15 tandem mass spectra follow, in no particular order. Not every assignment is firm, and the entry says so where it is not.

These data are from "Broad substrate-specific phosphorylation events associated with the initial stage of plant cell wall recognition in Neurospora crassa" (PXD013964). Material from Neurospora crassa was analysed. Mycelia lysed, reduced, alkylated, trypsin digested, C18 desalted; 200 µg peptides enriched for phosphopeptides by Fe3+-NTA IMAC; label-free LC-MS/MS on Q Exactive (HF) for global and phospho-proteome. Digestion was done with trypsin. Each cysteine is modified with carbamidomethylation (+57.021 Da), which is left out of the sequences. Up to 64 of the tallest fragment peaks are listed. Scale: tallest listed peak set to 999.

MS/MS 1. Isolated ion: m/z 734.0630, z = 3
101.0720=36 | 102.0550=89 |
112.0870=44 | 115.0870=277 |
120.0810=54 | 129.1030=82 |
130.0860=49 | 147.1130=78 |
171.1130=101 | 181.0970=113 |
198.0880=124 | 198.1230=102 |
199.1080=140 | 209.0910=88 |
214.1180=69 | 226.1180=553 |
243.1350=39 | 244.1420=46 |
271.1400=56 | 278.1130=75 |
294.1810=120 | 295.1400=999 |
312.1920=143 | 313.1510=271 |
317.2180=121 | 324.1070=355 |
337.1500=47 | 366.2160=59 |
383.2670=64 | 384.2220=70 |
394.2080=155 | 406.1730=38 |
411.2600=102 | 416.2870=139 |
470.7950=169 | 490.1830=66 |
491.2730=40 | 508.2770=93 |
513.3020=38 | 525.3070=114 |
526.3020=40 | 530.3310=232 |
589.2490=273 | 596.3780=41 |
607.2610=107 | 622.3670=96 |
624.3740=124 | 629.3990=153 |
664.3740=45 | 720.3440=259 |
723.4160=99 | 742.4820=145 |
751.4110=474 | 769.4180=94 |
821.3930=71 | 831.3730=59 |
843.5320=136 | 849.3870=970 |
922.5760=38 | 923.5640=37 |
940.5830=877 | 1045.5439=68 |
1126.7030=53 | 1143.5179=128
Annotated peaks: 821.39 is b6; 120.08 is b2-H2O(2+); 622.37 is b5-H2O; 723.42 is b6-H3PO4; 101.07 is immonium Q; 112.09 is immonium R-NH3
Assignment: KQNRLT(+79.97)PILFFGGHVHVR as its M+1 isotope (prob. 30%)

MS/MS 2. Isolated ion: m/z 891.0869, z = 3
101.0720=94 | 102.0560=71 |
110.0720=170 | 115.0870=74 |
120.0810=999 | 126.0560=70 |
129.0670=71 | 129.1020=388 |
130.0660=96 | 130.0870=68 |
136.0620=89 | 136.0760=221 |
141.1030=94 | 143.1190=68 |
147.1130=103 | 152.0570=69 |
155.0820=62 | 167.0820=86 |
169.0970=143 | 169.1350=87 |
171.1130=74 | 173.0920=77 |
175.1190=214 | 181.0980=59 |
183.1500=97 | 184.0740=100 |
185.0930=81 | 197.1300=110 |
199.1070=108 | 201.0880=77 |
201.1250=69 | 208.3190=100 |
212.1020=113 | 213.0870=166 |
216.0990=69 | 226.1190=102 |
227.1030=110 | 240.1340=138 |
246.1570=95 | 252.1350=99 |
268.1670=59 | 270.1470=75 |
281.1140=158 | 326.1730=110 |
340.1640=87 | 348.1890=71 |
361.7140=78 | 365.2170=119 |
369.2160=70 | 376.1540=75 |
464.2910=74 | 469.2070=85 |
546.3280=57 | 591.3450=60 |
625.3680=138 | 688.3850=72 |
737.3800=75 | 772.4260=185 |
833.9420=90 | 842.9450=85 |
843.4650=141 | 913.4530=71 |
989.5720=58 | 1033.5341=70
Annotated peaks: 147.11 is y1; 348.19 is y3; 546.33 is y5; 772.43 is y7; 843.47 is y8; 197.13 is b2; 129.10 is y1-H2O; 130.09 is y1-NH3; 169.14 is a2; 102.06 is immonium E; 136.08 is immonium Y
Assignment: VPDKTWTLCGT(+79.97)PDYLAPEVVSNK as its M+1 isotope (prob. 45%); else VPDKTWTLCGTPDY(+79.97)LAPEVVSNK as its M+1 isotope (prob. 15%); else VPDKTWT(+79.97)LCGTPDYLAPEVVSNK as its M+1 isotope (prob. 10%); else VPDKT(+79.97)WTLCGTPDYLAPEVVSNK as its M+1 isotope (prob. 10%)
The peaks do not settle the modification site.

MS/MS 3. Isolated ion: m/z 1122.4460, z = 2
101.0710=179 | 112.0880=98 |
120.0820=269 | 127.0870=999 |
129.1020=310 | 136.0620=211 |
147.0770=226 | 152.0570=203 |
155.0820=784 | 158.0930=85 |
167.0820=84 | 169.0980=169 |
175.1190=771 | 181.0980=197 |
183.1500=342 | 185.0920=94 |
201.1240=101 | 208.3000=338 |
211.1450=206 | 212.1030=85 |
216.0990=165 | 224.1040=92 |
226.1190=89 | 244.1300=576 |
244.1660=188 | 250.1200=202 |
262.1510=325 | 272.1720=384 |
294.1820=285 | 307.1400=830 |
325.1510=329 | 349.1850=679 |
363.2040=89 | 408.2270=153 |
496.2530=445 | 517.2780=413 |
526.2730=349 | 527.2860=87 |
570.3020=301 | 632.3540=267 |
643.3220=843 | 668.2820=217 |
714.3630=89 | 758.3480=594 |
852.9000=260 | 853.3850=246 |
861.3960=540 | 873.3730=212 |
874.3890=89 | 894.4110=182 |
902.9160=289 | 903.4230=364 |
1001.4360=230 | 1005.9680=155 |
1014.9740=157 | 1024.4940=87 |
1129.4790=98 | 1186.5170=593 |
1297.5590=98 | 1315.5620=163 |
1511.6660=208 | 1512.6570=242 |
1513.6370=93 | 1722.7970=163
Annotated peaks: 175.12 is y1; 262.15 is y2; 349.19 is y3; 496.25 is y4; 643.32 is y5; 758.35 is y6; 873.37 is y7; 1001.44 is y8; 1186.52 is y10; 155.08 is b2; 158.09 is y1-NH3; 1297.56 is y11-NH3; 1511.67 is y13-H3PO4; 861.40 is y15-H3PO4(2+); 224.10 is b3-H2O; 325.15 is b4-H3PO4; 127.09 is a2; 167.08 is int. PS-H2O; 183.15 is int. PL-CO; 185.09 is int. PS; 211.15 is int. PL; 101.07 is immonium Q; 112.09 is immonium R-NH3; 120.08 is immonium F; 1512.66 is y13-H3PO4 isotope
Assignment: GPST(+79.97)PLS(+79.97)QQGQQDDFFSSR as its M+2 isotope (prob. 60%); else GPS(+79.97)TPLS(+79.97)QQGQQDDFFSSR as its M+2 isotope (prob. 35%)
The peaks do not settle the modification site.

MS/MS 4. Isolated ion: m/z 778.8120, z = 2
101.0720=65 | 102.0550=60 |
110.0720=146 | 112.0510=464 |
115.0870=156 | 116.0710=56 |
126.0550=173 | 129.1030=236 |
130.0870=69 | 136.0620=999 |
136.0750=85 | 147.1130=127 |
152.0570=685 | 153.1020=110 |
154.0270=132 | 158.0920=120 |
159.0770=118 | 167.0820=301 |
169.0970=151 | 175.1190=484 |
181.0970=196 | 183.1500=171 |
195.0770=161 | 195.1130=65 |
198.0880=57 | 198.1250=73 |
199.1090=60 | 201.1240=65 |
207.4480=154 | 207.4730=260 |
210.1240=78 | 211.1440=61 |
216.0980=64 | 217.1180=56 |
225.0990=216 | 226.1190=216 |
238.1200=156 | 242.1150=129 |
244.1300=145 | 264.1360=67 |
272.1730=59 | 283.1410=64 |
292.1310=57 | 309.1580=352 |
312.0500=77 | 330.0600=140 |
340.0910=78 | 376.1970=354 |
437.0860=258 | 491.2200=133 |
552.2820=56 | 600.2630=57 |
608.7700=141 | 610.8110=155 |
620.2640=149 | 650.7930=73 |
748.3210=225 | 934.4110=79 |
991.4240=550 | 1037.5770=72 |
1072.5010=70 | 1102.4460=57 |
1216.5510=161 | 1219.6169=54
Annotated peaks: 175.12 is y1; 376.20 is y3; 491.22 is y4; 620.26 is y5; 748.32 is y6; 934.41 is y7; 991.42 is y8; 1216.55 is y10; 608.77 is y10(2+); 159.08 is b2; 340.09 is b3; 158.09 is y1-NH3; 1102.45 is y9-NH3; 600.26 is y10-NH3(2+); 242.12 is b3-H3PO4; 283.14 is int. PQG; 101.07 is immonium Q; 102.06 is immonium E
Assignment: TGT(+79.97)PQGWQEDSNR as its M+1 isotope (prob. 98%)
Calculated monoisotopic mass: 1554.6100 Da
Bond coverage: 9 of 12
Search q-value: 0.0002
Residues the ladder does not order: T1-G2, P4-Q5, S11-N12

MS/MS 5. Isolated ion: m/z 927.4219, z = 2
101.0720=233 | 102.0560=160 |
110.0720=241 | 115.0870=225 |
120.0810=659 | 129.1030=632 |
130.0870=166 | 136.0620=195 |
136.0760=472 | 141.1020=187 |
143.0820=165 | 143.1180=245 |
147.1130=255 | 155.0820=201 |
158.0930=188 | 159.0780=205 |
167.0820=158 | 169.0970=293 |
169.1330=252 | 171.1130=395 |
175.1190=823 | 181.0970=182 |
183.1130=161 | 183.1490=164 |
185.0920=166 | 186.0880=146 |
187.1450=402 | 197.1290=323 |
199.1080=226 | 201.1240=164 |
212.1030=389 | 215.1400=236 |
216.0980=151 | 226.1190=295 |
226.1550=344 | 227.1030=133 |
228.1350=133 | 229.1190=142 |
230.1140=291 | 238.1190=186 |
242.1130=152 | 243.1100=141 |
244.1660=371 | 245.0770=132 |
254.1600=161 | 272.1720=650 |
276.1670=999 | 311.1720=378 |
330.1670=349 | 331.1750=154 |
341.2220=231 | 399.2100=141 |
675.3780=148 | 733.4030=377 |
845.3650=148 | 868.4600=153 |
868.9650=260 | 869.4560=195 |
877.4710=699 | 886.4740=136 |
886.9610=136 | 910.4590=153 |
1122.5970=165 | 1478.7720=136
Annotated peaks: 175.12 is y1; 733.40 is y6; 143.08 is b2; 230.11 is b3; 158.09 is y1-NH3; 212.10 is b3-H2O; 115.09 is a2; 120.08 is immonium F
Assignment: AASFSGTGTS(+79.97)TAPSNIFR as its M+2 isotope (prob. 15%); else AASFSGTGT(+79.97)STAPSNIFR as its M+2 isotope (prob. 5%); else AASFSGTGTST(+79.97)APSNIFR as its M+2 isotope (prob. 5%)
The peaks do not settle the modification site.

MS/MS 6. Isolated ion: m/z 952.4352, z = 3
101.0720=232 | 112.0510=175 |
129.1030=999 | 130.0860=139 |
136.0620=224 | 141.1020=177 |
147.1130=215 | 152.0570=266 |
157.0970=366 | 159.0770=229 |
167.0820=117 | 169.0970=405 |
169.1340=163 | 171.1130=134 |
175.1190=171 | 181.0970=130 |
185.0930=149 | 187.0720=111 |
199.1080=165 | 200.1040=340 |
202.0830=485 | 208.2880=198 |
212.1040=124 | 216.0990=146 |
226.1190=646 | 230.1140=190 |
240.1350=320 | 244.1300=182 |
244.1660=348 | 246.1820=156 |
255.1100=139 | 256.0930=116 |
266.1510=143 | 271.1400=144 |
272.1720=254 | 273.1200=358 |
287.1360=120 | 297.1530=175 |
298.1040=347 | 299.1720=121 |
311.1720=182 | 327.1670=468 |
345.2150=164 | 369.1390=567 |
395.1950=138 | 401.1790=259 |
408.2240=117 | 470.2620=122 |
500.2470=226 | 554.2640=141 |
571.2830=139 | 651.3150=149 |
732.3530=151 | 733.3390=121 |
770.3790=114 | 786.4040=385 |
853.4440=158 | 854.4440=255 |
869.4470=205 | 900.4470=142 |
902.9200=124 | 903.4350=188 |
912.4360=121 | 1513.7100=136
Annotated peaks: 147.11 is y1; 244.17 is y2; 345.22 is y3; 786.40 is y7; 202.08 is b2; 273.12 is b3; 401.18 is b4; 500.25 is b5; 571.28 is b6; 770.38 is b8; 869.45 is b9; 129.10 is y1-H2O; 130.09 is y1-NH3; 255.11 is b3-H2O; 256.09 is b3-NH3; 554.26 is b6-NH3; 212.10 is int. ASA-H2O; 230.11 is int. ASA; 271.14 is int. AQA; 287.14 is int. SAQ; 299.17 is int. AQV; 327.17 is int. PTQ; 101.07 is immonium Q
Assignment: NSAQVAQAVSNASAAQTNSST(+79.97)PTQDTPK as its M+1 isotope (prob. 35%); else NSAQVAQAVSNASAAQTNSS(+79.97)TPTQDTPK as its M+1 isotope (prob. 20%); else NSAQVAQAVSNASAAQTNS(+79.97)STPTQDTPK as its M+1 isotope (prob. 15%); else NSAQVAQAVSNASAAQT(+79.97)NSSTPTQDTPK as its M+1 isotope (prob. 10%)
The peaks do not settle the modification site.

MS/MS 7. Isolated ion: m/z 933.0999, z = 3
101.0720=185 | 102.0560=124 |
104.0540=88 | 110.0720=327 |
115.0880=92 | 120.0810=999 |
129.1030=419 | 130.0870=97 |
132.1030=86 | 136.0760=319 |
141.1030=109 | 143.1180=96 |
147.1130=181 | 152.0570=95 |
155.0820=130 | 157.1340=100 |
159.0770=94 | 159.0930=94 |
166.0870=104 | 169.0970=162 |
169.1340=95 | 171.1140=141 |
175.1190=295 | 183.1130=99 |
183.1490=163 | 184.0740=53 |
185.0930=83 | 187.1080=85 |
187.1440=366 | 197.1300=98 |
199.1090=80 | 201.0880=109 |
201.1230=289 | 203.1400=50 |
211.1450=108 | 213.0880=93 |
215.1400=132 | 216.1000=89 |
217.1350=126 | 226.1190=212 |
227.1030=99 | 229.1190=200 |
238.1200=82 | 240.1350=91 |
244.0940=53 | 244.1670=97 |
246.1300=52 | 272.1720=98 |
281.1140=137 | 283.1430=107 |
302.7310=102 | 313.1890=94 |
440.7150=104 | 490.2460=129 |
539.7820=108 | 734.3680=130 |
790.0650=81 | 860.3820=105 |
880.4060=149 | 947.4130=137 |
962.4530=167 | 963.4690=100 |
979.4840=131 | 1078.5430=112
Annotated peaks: no ion series assigned
Assignment: not identified

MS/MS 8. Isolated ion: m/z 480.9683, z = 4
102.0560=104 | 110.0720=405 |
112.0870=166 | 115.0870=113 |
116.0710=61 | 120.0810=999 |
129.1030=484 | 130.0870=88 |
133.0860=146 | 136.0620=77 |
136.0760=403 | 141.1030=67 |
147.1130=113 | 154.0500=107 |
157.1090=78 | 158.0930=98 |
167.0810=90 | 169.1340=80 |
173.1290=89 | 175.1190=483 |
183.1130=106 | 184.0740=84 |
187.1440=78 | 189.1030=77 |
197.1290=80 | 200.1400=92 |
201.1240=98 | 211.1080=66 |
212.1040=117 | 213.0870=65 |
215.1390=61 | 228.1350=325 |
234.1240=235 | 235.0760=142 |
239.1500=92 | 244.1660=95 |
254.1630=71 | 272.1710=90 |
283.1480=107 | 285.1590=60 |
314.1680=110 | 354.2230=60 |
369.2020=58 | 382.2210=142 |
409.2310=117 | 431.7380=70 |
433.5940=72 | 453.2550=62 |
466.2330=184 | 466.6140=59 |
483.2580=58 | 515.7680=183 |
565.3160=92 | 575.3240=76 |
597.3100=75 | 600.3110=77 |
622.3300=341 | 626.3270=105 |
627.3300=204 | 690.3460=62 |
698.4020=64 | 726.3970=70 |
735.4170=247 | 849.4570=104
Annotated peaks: no ion series assigned
Assignment: no peptide assigned

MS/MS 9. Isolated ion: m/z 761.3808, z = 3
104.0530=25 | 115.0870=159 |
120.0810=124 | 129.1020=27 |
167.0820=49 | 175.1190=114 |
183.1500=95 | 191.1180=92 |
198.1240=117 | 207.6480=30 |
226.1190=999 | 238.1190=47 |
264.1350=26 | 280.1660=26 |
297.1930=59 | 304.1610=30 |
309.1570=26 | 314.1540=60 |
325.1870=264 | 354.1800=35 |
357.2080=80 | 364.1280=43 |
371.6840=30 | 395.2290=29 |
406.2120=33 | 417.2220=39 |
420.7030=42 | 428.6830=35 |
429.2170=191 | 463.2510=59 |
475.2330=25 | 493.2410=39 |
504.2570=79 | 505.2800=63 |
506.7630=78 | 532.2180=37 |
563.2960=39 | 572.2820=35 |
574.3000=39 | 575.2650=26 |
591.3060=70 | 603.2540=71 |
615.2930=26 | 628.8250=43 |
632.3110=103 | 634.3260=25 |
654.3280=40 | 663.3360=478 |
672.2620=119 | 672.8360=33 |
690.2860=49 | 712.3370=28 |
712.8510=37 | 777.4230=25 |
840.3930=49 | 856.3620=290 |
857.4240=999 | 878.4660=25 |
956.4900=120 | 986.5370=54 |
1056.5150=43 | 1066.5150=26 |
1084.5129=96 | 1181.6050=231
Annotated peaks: no ion series assigned
Assignment: unknown

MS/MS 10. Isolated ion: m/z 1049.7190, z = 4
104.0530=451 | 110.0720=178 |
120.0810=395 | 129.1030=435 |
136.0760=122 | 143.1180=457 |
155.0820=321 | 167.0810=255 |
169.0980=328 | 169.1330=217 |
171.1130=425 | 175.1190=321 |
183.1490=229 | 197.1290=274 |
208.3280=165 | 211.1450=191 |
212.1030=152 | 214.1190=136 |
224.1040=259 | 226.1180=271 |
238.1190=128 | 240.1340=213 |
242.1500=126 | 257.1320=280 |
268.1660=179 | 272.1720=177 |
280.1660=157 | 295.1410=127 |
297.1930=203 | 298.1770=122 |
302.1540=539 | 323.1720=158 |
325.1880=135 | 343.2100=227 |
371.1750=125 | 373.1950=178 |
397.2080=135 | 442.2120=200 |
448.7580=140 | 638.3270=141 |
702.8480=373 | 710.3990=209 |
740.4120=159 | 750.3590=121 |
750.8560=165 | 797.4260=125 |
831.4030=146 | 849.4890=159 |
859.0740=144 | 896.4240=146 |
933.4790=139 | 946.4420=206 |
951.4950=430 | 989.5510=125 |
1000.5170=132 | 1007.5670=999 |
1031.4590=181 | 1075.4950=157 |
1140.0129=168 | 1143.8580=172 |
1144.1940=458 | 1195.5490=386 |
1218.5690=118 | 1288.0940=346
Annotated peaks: 175.12 is y1; 343.21 is y3; 740.41 is y7; 448.76 is y8(2+); 638.33 is y11(2+); 702.85 is y12(2+); 831.40 is y15(2+); 946.44 is y17(2+); 1075.50 is y19(2+); 1140.01 is y20(2+); 1288.09 is y23(2+); 859.07 is y23(3+); 1143.86 is y31(3+); 171.11 is b2; 302.15 is b3; 373.20 is b4; 214.12 is y4-NH3(2+); 1195.55 is y21-NH3(2+); 143.12 is a2; 226.12 is int. GPA; 297.19 is int. PAK; 323.17 is int. PGPA; 397.21 is int. PALD; 104.05 is immonium M; 136.08 is immonium Y; 1144.19 is y31(3+) isotope
Assignment: GIMAAS(+79.97)PGPALDEAEEPAKEEETEAADEYSERPQATPAR as its M+2 isotope (prob. 90%)
Calculated monoisotopic mass: 4192.8420 Da
Bond coverage: 15 of 38
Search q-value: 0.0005
Residues the ladder does not order: G1-I2, A5-G8, P9-E16, P17-K19, T23-E24, A25-D27, Y29-E31, P33-T36, P37-A38

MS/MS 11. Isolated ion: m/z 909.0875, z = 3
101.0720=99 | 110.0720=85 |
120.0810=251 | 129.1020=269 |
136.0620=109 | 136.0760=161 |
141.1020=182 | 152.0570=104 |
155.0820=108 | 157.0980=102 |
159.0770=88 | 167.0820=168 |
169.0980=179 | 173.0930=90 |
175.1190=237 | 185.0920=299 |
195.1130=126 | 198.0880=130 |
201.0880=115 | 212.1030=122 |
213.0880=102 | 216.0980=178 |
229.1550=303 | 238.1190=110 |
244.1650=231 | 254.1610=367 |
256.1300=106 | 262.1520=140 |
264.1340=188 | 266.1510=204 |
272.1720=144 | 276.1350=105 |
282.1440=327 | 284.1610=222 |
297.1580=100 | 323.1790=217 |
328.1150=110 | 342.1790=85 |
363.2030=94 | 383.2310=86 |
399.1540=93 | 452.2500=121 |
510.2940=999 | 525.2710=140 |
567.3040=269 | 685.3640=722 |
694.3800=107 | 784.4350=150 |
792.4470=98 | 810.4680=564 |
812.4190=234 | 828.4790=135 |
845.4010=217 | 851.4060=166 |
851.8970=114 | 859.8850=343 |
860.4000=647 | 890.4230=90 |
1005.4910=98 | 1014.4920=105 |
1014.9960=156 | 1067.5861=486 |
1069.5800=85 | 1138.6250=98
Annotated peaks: 175.12 is y1; 262.15 is y2; 685.36 is y7; 784.44 is y8; 1067.59 is y11; 1138.63 is y12; 201.09 is b2; 342.18 is y3-NH3; 173.09 is a2; 101.07 is immonium Q; 120.08 is immonium F
Assignment: EAFQT(+79.97)ADGASM(+15.99)PPSVAPSVVPSAAPSR as its M+2 isotope (prob. 50%); else EAFQTADGAS(+79.97)M(+15.99)PPSVAPSVVPSAAPSR as its M+2 isotope (prob. 25%); else EAFQTADGASM(+15.99)PPS(+79.97)VAPSVVPSAAPSR as its M+2 isotope (prob. 10%)
The peaks do not settle the modification site.

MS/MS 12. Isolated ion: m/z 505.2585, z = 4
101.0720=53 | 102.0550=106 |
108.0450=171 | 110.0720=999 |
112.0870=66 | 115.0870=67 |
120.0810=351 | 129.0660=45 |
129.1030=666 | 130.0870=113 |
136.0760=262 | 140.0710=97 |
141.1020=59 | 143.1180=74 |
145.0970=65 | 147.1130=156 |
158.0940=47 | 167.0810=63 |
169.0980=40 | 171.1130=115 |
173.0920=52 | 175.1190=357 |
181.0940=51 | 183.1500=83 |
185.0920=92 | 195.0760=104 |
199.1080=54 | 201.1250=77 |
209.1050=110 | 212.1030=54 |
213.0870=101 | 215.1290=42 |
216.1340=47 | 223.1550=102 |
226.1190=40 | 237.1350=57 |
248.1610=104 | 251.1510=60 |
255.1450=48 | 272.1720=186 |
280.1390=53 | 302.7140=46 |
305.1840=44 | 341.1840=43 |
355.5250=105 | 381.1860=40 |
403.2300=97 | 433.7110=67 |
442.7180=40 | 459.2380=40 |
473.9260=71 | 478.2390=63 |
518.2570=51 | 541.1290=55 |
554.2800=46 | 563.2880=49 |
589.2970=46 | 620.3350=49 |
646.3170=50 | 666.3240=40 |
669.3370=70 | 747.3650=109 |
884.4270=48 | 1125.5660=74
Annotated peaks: 175.12 is y1; 403.23 is y3; 518.26 is y4; 646.32 is y5; 747.37 is y6; 884.43 is y7; 442.72 is y7(2+); 478.24 is y8(2+); 1125.57 is y10; 563.29 is y10(2+); 459.24 is y12(3+); 158.09 is y1-NH3; 433.71 is y7-H2O(2+); 554.28 is y10-H2O(2+); 213.09 is b2-H2O; 381.19 is b8-H2O(2+); 102.06 is a1; 280.14 is int. AAH; 341.18 is int. APTA; 101.07 is immonium Q; 110.07 is immonium H; 112.09 is immonium R-NH3
Assignment: ETAPTAAHIGLAHTQDVER as its M+1 isotope (prob. 99%)
Calculated monoisotopic mass: 2016.0025 Da
Bond coverage: 9 of 18
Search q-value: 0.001
Residues the ladder does not order: E1-A7, H8-I9, G10-L11, V17-E18

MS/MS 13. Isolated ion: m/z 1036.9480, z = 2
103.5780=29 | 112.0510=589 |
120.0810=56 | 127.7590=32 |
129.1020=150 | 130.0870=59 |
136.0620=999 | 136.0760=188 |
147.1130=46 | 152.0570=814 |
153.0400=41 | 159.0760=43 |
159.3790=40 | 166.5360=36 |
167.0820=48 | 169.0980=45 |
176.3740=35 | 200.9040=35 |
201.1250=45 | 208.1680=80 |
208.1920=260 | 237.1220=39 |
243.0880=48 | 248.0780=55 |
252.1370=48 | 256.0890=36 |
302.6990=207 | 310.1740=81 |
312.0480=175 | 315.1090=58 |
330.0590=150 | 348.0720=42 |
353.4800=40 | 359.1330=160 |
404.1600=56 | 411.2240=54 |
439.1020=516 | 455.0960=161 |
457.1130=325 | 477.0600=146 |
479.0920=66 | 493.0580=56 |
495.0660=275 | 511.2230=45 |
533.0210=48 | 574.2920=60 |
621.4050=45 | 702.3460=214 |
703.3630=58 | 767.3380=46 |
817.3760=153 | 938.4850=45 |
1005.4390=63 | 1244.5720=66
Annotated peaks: 147.11 is y1; 310.17 is y2; 411.22 is y3; 574.29 is y4; 702.35 is y6; 817.38 is y7; 1005.44 is y9; 1244.57 is y12; 129.10 is y1-H2O; 130.09 is y1-NH3; 136.08 is immonium Y
Assignment: AT(+79.97)TNGTTTPAASTN(+0.98)GAYTYK as its M+1 isotope (prob. 60%)

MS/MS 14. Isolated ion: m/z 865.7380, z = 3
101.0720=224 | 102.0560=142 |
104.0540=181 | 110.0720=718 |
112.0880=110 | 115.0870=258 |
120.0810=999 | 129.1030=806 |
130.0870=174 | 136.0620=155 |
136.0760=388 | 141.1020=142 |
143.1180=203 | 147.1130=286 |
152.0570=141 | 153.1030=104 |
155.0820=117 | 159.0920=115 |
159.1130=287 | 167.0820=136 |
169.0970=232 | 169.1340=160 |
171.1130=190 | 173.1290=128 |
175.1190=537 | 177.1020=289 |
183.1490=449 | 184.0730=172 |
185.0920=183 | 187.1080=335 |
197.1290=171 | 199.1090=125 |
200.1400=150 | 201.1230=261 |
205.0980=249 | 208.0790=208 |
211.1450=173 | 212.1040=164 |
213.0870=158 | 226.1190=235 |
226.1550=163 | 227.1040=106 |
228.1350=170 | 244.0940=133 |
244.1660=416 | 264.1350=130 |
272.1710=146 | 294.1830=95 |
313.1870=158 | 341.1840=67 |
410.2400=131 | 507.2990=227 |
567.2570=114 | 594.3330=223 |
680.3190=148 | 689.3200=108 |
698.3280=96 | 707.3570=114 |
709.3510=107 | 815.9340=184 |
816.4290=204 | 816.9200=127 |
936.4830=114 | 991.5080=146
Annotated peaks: 147.11 is y1; 244.17 is y2; 205.10 is b2; 698.33 is b6; 689.32 is b12(2+); 129.10 is y1-H2O; 130.09 is y1-NH3; 226.16 is y2-H2O; 313.19 is y3-H3PO4; 410.24 is y4-H3PO4; 507.30 is y5-H3PO4; 709.35 is y7-H3PO4; 936.48 is y9-H3PO4; 680.32 is b6-H2O; 177.10 is a2; 101.07 is immonium Q; 102.06 is immonium E; 110.07 is immonium H; 120.08 is immonium F
Assignment: GFLNEHNVHQNSALNLDSPPS(+79.97)PK (prob. 95%)
Calculated monoisotopic mass: 2594.1915 Da
Bond coverage: 5 of 22
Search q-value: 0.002
Residues the ladder does not order: G1-F2, L3-H6, N7-S12, A13-S21

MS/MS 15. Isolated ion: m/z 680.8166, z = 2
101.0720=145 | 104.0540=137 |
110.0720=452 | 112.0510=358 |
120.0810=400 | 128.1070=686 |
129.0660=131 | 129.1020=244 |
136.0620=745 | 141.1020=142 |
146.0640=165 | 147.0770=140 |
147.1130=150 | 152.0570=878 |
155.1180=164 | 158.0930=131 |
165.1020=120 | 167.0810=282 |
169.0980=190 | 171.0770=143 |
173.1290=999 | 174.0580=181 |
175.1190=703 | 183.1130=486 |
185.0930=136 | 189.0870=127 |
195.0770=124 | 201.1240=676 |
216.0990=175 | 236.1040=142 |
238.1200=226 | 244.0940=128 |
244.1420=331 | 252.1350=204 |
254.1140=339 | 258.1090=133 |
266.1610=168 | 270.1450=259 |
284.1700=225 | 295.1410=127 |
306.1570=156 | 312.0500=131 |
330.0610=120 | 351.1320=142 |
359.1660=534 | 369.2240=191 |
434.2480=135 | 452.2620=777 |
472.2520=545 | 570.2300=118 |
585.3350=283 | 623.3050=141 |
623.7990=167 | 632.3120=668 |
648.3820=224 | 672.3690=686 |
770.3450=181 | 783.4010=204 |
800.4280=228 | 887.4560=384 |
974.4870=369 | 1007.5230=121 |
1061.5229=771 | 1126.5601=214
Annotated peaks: 175.12 is y1; 570.23 is y4; 770.35 is y6; 201.12 is b2; 158.09 is y1-NH3; 244.14 is y2-H3PO4; 359.17 is y3-H3PO4; 472.25 is y4-H3PO4; 585.34 is y5-H3PO4; 672.37 is y6-H3PO4; 800.43 is y7-H3PO4; 887.46 is y8-H3PO4; 974.49 is y9-H3PO4; 1061.52 is y10-H3PO4; 183.11 is b2-H2O; 270.15 is b3-H2O; 173.13 is a2; 171.08 is int. TS-H2O; 189.09 is int. TS; 216.10 is int. SQ; 101.07 is immonium Q
Assignment: VTSSSQSLIDS(+79.97)R as its M+1 isotope (prob. 90%)
Calculated monoisotopic mass: 1358.6079 Da
Bond coverage: 4 of 11
Residues the ladder does not order: V1-T2, S3-Q6, S7-L8, I9-S11